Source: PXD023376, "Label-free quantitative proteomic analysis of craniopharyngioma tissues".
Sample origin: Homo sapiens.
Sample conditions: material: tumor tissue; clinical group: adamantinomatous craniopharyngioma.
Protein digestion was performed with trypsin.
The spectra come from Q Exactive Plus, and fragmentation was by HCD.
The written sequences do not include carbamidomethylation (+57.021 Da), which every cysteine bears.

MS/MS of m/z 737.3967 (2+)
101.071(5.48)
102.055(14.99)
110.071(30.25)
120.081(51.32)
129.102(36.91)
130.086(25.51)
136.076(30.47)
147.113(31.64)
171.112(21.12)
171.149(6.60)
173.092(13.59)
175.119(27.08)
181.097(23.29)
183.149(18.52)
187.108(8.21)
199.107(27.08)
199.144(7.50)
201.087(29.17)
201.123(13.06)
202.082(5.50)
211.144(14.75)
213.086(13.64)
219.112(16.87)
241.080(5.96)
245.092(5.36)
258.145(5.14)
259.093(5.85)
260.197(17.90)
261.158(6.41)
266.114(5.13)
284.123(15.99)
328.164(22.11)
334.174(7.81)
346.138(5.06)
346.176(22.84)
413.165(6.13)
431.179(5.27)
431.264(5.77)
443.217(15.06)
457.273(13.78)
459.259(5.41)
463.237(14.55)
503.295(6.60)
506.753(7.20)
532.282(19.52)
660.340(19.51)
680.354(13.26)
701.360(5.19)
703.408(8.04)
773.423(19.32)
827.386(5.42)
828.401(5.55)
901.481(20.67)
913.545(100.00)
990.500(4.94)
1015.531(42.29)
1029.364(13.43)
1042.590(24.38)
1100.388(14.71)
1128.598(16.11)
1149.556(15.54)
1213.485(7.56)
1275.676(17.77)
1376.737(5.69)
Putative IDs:
1) PTFLNQLQSGVNR	confident
Modified residues: none; Theoretical neutral mass: 1472.7736 Da; Precursor mass error: +3.6 ppm; Share of listed intensity explained: 36%; Cleavages seen: 8 of 12; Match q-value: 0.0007; Taxon: Homo sapiens; Observed mass: 1472.779 Da; Cleavage: one end was not made by the enzyme
Peak labels: [(175.119, "y1"), (532.282, "y5"), (660.340, "y6"), (773.423, "y7"), (901.481, "y8"), (1015.531, "y9"), (1128.598, "y10"), (1275.676, "y11"), (199.107, "b2"), (346.176, "b3"), (459.259, "b4"), (701.360, "b6"), (680.354, "y12-NH3++"), (181.097, "b2-H2O"), (328.164, "b3-H2O"), (171.112, "a2"), (431.264, "a4"), (101.071, "imm Q"), (120.081, "imm F")]